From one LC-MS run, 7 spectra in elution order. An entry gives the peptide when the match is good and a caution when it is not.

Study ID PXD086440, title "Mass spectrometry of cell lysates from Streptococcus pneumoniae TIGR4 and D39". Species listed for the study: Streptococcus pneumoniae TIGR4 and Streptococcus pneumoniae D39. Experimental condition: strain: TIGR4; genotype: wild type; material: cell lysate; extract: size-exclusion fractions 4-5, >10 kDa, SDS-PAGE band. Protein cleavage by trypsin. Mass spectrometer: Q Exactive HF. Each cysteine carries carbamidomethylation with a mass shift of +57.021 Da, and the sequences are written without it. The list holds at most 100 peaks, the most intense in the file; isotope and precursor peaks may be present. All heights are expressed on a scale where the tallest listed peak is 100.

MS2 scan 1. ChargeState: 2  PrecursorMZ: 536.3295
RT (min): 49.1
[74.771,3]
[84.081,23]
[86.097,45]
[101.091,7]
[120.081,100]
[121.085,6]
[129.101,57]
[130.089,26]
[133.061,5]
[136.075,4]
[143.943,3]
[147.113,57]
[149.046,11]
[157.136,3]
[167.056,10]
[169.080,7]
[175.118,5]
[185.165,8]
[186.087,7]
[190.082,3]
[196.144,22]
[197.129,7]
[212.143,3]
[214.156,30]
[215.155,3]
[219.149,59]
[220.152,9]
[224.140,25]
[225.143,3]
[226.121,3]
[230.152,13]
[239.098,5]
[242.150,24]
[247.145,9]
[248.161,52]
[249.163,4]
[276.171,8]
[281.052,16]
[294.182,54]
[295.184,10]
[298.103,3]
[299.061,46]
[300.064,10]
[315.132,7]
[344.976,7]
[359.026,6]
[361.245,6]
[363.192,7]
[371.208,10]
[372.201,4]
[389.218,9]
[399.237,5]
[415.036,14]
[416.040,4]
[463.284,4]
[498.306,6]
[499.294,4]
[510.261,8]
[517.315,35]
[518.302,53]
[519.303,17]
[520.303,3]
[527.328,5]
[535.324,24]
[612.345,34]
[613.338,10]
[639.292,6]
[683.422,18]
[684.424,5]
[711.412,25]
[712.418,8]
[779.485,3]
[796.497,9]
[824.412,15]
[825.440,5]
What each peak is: y1 (147.113), y2 (248.161), y3 (361.245), b3 (399.237), b4 (498.306), b5 (612.345), b6 (711.412), b8^2 (463.284), y1-H2O (129.101), y2-H2O (230.152), a6 (683.422), precursor-H2O^2 (527.328), Imm-K-NH3 (84.081), Imm-L/I (86.097), y2+i (249.163), a6+i (684.424), b6+i (712.418)
Top candidate: REIVNVLTK
Confidence in the match: 0.99

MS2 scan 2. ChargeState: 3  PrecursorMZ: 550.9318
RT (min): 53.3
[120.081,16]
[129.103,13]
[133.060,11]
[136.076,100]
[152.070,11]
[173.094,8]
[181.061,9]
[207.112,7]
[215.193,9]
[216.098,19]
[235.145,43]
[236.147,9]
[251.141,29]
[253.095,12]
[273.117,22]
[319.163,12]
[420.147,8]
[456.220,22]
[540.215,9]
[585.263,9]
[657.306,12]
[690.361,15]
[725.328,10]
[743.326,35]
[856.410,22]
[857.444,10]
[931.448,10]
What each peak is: y3 (319.163), y4 (456.220), y5 (585.263), y7 (743.326), y8 (856.410), y1-H2O (129.103), y7-H2O (725.328), a2 (235.145), int SQ (216.098), int HD (253.095), int SQG (273.117), Imm-Y (136.076), a2+i (236.147)
Top candidate: YVSQGM[Oxidation]ILSAEHDGK
Confidence in the match: 0.90

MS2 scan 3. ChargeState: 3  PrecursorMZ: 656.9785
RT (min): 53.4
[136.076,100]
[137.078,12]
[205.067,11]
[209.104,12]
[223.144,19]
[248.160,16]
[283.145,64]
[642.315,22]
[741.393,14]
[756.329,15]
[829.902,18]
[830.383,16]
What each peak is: y6 (642.315), y7 (741.393), y14^2 (829.902), a2 (283.145), int HA (209.104), Imm-Y (136.076), Imm-Y+i (137.078)
Top candidate: YFFNNREEQVGTEHAK
Confidence in the match: 0.60
Runners-up: none of these (prob. 0.40)

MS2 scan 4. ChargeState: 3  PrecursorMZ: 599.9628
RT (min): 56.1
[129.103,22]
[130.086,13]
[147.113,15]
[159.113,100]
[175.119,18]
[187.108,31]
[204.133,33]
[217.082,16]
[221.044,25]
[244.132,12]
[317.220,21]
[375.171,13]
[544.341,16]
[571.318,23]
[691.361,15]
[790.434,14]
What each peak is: y1 (147.113), y2 (204.133), y3 (317.220), y3^2 (159.113), y5 (544.341), y7 (790.434), b2 (187.108), y1-H2O (129.103), y1-NH3 (130.086), int SE (217.082), int M[Oxidation]NI (375.171)
Top candidate: SVDKM[Oxidation]NTSEVM[Oxidation]NIIGK
Confidence in the match: 0.90

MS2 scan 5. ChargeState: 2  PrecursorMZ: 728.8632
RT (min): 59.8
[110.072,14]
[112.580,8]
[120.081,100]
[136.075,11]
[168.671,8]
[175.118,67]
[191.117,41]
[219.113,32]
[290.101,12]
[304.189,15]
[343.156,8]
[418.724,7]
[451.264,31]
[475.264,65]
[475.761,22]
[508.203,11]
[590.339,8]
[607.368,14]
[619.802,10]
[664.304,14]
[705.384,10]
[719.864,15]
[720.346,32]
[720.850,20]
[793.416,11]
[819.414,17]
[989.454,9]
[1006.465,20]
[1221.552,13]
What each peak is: y1 (175.118), y4 (607.368), y6^2 (418.724), y7^2 (475.264), b2 (219.113), b5 (508.203), y4-NH3 (590.339), y6-NH3 (819.414), a2 (191.117), precursor-H2O^2 (719.864), precursor-NH3^2 (720.346), int SSD (290.101), Imm-F (120.081), Imm-Y (136.075), y7^2+i (475.761), precursor-NH3^2+i (720.850)
Top candidate: FASSDLNDLYRR
Confidence in the match: 0.90

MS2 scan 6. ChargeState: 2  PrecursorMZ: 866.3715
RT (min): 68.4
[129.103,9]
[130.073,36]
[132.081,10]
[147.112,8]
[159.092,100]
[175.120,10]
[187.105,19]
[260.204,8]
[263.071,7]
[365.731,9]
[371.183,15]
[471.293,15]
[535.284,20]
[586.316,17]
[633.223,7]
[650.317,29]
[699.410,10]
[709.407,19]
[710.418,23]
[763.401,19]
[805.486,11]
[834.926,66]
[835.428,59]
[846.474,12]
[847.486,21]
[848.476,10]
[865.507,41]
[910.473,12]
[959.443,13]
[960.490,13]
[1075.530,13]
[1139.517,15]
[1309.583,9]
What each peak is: y1 (147.112), y4 (535.284), y5 (650.317), y6 (763.401), y7 (910.473), y9 (1139.517), y1-H2O (129.103), y4-CH4SO (471.293), y5-CH4SO (586.316), y7-CH4SO (846.474), Imm-W (159.092)
Top candidate: GDWSM[Oxidation]DNFIDM[Oxidation]QIK
Confidence in the match: 0.90

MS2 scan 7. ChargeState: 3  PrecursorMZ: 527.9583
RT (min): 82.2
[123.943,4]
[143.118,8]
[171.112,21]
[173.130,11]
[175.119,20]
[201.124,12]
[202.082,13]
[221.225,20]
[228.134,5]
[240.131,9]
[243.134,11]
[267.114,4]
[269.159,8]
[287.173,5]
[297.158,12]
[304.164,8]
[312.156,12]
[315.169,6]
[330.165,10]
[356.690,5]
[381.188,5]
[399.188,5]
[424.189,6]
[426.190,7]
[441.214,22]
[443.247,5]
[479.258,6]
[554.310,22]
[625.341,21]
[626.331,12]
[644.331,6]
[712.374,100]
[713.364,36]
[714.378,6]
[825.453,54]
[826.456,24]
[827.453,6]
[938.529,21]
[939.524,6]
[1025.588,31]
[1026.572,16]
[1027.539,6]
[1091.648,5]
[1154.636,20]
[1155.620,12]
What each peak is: y1 (175.119), y2 (304.164), y3 (441.214), y4 (554.310), y5 (625.341), y6 (712.374), y6^2 (356.690), y7 (825.453), y8 (938.529), y9 (1025.588), y10 (1154.636), b2 (171.112), b3 (228.134), b4 (315.169), b7 (644.331), y3-NH3 (424.189), b4-H2O (297.158), a2 (143.118), a4 (287.173), int SL-CO (173.130), int SL (201.124), int GGS (202.082), int LE (243.134), int SLE-H2O (312.156), int SLE (330.165), int LESL (443.247), y7+i (826.456), y7+2i (827.453), y8+i (939.524)
Top candidate: LGGSLESLISAIHER
Confidence in the match: 0.99